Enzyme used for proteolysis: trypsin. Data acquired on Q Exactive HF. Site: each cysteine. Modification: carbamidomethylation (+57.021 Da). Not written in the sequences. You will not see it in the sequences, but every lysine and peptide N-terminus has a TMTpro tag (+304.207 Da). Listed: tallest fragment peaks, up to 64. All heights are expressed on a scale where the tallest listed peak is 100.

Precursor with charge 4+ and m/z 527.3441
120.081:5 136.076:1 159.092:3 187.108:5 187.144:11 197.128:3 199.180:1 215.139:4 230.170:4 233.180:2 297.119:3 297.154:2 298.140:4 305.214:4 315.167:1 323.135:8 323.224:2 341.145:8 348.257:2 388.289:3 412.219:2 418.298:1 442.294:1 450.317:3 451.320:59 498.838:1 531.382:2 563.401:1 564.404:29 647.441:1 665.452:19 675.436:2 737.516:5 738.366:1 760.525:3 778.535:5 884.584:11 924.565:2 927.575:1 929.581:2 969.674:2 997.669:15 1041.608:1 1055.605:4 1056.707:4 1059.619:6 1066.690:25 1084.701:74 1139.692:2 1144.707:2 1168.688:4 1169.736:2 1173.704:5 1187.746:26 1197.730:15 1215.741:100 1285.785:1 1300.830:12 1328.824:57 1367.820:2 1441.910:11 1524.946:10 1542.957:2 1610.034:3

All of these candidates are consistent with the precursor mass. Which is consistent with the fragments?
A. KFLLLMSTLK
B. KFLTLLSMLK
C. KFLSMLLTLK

The peptide is KFLSMLLTLK (C). Count the b and y ions that match: 8 for A, 6 for B and 12 for C.

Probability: 99%
Marked peaks:
ion	m/z
y1	451.32
y2	564.40
y3	665.45
y4	778.54
b1	737.52
b2	884.58
b3	997.67
b4	1084.70
b5	1215.74
b6	1328.82
b7	1441.91
b8	1542.96
y3-H2O	647.44
y4-H2O	760.53
b4-H2O	1066.69
b5-H2O	1197.73
b8-H2O	1524.95
a3	969.67
a4	1056.71
a5	1187.75
a6	1300.83
internal LT-CO	187.14
internal LT-H2O	197.13
internal LT	215.14
imm. F	120.08
cleaved tag	305.21